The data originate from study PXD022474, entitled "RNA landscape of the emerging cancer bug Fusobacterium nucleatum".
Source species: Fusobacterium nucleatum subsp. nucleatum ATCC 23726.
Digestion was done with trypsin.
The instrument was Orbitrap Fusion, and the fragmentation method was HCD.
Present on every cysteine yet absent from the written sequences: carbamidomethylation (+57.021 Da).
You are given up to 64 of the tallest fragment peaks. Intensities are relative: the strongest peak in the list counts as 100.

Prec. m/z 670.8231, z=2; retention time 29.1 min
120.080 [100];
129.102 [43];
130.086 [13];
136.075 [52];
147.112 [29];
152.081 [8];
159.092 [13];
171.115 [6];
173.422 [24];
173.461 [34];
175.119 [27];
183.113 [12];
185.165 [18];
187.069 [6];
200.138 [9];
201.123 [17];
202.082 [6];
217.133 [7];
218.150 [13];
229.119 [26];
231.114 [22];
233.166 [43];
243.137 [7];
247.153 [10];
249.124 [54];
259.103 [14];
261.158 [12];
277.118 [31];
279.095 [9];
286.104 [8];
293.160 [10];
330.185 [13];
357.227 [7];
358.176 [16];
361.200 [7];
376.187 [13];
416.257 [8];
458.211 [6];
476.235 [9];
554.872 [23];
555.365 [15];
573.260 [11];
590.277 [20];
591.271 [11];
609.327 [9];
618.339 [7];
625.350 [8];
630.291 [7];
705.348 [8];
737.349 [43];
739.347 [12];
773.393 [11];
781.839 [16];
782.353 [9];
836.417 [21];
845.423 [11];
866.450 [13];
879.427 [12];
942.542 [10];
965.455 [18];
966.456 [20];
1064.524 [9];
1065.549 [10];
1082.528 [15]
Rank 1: EFVEVFNEEAK
Match confidence: confident
Chemical formula: C61H89N13O21
Theoretical neutral mass: 1339.6296 Da
Mass error: +1.5 ppm
Intensity explained: 43%
Protein match: GMP synthase [glutamine-hydrolyzing] (guaA, Q8RDR4)
Organism: Fusobacterium nucleatum
Measured neutral mass: 1339.632 Da
Order not shown by the fragments: E1-F2
Ions assigned: 120.080 is imm. F, 129.102 is y1-H2O, 130.086 is y1-NH3, 147.112 is y1, 200.138 is y2-H2O, 201.123 is y2-NH3, 218.150 is y2, 249.124 is a2, 277.118 is b2, 358.176 is b3-H2O, 376.187 is b3, 476.235 is y4, 590.277 is y5, 737.349 is y6, 836.417 is y7, 965.455 is y8, 966.456 is y8 13C, 1064.524 is y9